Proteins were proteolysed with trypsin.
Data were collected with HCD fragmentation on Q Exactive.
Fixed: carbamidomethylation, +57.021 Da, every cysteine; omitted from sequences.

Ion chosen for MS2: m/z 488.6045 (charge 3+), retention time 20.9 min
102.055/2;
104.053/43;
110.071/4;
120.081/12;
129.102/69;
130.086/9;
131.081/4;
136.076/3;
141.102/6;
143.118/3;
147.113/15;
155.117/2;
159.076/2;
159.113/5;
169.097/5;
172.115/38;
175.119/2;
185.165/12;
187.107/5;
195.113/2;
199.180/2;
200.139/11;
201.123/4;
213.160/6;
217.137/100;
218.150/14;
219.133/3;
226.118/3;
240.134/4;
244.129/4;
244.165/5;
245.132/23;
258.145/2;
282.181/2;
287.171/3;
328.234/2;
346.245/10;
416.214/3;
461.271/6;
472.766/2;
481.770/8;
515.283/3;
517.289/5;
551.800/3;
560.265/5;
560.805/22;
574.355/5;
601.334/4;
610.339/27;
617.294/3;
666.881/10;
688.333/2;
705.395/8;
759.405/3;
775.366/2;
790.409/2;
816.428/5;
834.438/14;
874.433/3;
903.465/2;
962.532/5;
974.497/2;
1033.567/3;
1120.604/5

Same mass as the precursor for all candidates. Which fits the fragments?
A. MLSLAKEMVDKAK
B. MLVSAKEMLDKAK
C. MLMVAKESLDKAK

B = MLVSAKEMLDKAK. b and y ions with a match: 7 for A, 17 for B and 8 for C.

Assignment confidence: 99%
Peak annotations: 102.06 E immonium; 104.05 M immonium; 129.10 y1-H2O; 130.09 y1-NH3; 131.08 int(SA-CO); 147.11 y1; 159.08 int(SA); 159.11 int(VS-CO); 169.10 int(VS-H2O); 185.17 int(LV-CO); 187.11 int(VS); 200.14 y2-H2O; 201.12 y2-NH3; 213.16 int(LV); 217.14 a2; 218.15 y2; 240.13 int(KE-H2O); 244.13 int(DK); 245.13 b2; 258.15 int(KE); 287.17 int(SAK); 328.23 y3-H2O; 346.25 y3; 416.21 int(SAKE); 461.27 y4; 472.77 y8-H2O^2+; 481.77 y8^2+; 517.29 y9^2+; 551.80 y10-H2O^2+; 560.81 y10^2+; 574.36 y5; 601.33 y11-H2O^2+; 610.34 y11^2+; 666.88 y12^2+; 705.40 y6; 759.41 b7; 816.43 y7-H2O; 834.44 y7; 962.53 y8; 1033.57 y9; 1120.60 y10